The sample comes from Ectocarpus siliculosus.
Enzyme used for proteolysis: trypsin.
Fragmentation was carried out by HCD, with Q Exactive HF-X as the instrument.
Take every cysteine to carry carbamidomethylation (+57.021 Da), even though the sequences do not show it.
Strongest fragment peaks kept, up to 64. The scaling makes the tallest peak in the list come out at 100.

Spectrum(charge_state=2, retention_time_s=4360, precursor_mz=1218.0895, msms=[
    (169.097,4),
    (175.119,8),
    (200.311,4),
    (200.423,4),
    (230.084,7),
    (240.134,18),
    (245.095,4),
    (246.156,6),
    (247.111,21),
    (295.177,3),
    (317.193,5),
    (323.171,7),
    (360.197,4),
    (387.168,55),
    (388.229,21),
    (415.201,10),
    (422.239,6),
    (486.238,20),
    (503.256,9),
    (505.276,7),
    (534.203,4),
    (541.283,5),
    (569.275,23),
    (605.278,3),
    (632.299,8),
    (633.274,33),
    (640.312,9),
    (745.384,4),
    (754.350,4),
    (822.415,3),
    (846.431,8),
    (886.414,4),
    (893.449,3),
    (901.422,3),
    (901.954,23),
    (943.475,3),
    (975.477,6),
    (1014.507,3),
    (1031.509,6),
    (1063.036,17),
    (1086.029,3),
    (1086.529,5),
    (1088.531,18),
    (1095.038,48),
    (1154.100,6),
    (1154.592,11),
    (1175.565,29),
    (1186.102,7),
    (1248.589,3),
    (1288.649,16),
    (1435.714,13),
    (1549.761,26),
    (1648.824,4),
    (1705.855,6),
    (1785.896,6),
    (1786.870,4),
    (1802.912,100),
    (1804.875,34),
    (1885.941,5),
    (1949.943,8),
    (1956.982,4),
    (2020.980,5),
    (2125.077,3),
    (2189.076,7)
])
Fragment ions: internal-PA 169.097 | y1+ 175.119 | internal-PAA 240.134 | internal-M[Oxidation]P 245.095 | y2+ 246.156 | b2+ 247.111 | y3+ 317.193 | internal-M[Oxidation]PAA 387.168 | y4+ 388.229 | b4+ 415.201 | b5-CH4SO+ 422.239 | b5+ 486.238 | y5+ 503.256 | b6-CH4SO+ 569.275 | a6+ 605.278 | y6+ 632.299 | b6+ 633.274 | y7+ 745.384 | b9-CH4SO+ 822.415 | y8+ 846.431 | b9+ 886.414 | y18-NH3++ 893.449 | y18++ 901.954 | y19-CH4SO++ 943.475 | y19++ 975.477 | y10+ 1031.509 | y22-CH4SO++ 1063.036 | y22-H2O++ 1086.029 | y22-NH3++ 1086.529 | y11+ 1088.531 | y22++ 1095.038 | y12+ 1175.565 | y13+ 1288.649 | y14+ 1435.714 | y15+ 1549.761 | y16+ 1648.824 | y17+ 1705.855 | y18+ 1802.912 | y19-CH4SO+ 1885.941 | y19+ 1949.943 | y20-CH4SO+ 1956.982 | y20+ 2020.980 | y22-CH4SO+ 2125.077 | y22+ 2189.076
Peptide call: VM[Oxidation]PAAM[Oxidation]PGVNFLSGGQTLEDAAAR (0.99)
Modifications: oxidation on M2 and oxidation on M6 | Calculated monoisotopic mass: 2434.1621 Da | Share of listed intensity explained: 83% | Bonds covered: 20 of 23 | Taxon: Ectocarpus siliculosus | Observed mass: 2434.164 Da